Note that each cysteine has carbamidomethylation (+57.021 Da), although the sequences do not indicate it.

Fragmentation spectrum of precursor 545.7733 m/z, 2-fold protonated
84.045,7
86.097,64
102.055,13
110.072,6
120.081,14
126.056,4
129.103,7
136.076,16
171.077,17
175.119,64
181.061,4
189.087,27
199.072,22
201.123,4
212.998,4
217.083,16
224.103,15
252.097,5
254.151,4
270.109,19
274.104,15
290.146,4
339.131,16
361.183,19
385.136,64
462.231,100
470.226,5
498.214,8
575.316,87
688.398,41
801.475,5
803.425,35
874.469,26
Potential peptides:
- ESADLLTADR (confidence 0.99)
Calculated mass: 1089.5302 Da | Mass error: +1.7 ppm | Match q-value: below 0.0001 | Observed mass: 1089.532 Da
Ions assigned:
84.045,7 "E-H2O immonium"
86.097,64 "L/I immonium"
102.055,13 "a1"
110.072,6 "?"
120.081,14 "?"
126.056,4 "?"
129.103,7 "?"
136.076,16 "?"
171.077,17 "?"
175.119,64 "y1"
181.061,4 "?"
189.087,27 "a2"
199.072,22 "b2-H2O"
201.123,4 "?"
212.998,4 "?"
217.083,16 "b2"
224.103,15 "?"
252.097,5 "?"
254.151,4 "?"
270.109,19 "b3-H2O"
274.104,15 "internal-SAD"
290.146,4 "y2"
339.131,16 "?"
361.183,19 "y3"
385.136,64 "b4-H2O"
462.231,100 "y4"
470.226,5 "?"
498.214,8 "?"
575.316,87 "y5"
688.398,41 "y6"
801.475,5 "?"
803.425,35 "y7"
874.469,26 "y8"

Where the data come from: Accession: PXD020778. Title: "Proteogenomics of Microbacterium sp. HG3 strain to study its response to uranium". The origin of the sample is Microbacterium sp. Conditions of this sample: strain: HG3. Proteins were subjected to digestion with trypsin. The instrument used was Q Exactive HF.